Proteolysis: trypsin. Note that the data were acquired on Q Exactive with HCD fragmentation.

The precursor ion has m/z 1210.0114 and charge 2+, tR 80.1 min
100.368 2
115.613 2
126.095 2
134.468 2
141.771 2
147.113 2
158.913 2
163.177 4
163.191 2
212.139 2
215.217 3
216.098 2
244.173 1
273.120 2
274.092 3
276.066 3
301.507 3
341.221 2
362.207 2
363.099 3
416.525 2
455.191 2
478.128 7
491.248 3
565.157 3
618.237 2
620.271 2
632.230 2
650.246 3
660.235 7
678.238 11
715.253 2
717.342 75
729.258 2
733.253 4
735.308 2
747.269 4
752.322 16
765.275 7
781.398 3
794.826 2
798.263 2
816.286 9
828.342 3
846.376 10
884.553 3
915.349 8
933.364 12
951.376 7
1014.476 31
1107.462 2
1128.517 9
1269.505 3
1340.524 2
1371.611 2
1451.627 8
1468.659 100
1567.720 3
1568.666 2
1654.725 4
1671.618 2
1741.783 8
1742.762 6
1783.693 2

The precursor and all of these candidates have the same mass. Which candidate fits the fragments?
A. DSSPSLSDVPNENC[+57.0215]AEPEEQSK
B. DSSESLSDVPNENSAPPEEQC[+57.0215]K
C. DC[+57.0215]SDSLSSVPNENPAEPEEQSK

Option C.

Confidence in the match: firm, 99%
Ions assigned: 147.113 (y1), 362.207 (y3), 491.248 (y4), 717.342 (y6), 846.376 (y7), 1014.476 (y9), 1128.517 (y10), 1371.611 (y12), 1468.659 (y13), 1567.720 (y14), 1741.783 (y16), 276.066 (b2), 363.099 (b3), 478.128 (b4), 565.157 (b5), 678.238 (b6), 765.275 (b7), 951.376 (b9), 620.271 (y11-H2O++), 1451.627 (y13-NH3), 660.235 (b6-H2O), 747.269 (b7-H2O), 933.364 (b9-H2O), 650.246 (a6), 216.098 (internal QS), 455.191 (internal PNEN)